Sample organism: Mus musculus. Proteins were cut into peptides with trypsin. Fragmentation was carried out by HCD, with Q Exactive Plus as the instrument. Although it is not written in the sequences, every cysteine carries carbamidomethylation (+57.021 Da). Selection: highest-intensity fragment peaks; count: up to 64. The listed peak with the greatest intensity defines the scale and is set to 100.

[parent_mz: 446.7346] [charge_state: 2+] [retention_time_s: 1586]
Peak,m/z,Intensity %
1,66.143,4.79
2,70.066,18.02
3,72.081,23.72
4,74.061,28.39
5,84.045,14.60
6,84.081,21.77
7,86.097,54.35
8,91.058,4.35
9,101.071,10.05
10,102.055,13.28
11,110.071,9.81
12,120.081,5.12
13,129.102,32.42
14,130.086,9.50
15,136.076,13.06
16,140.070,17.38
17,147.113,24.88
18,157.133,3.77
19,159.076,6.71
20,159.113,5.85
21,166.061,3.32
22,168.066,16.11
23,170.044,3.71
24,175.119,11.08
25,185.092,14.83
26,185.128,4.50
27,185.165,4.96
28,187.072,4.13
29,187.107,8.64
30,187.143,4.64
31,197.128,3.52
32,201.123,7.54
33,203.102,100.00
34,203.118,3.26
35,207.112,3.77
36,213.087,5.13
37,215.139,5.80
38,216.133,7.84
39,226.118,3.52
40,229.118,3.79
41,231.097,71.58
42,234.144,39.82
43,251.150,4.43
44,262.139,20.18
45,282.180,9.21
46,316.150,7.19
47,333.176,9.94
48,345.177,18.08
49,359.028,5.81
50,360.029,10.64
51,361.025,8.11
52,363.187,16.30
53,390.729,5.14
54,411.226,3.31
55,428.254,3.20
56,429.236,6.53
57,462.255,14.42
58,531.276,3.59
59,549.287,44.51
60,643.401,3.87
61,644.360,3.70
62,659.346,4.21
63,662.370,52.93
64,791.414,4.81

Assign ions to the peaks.
203.102 a_2 | 231.097 b_2 | 86.097 Imm-L/I | 662.370 y_6 | 549.287 y_5 | 234.144 y_2 | 129.102 y_1-H2O | 74.061 a_1 | 147.113 y_1 | 72.081 Imm-V | 84.081 Imm-K-NH3 | 345.177 y_3-H2O | 363.187 y_3 | 84.045 Imm-E-H2O | 462.255 y_4 | 102.055 Imm-E | 130.086 y_1-NH3 | 187.107 internal SV | 216.133 y_2-H2O | 201.123 internal IS | 316.150 internal SVE | 429.236 internal EISV | 159.113 internal SV-CO | 213.087 b_2-H2O | 791.414 y_7 | 229.118 internal VE | 644.360 y_6-H2O | 531.276 y_5-H2O

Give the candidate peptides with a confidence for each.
{"TEISVESK": "99%"}

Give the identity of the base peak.
The m/z 203.102 peak is a_2, meaning the first 2 residues (TE), charge 1+, minus CO.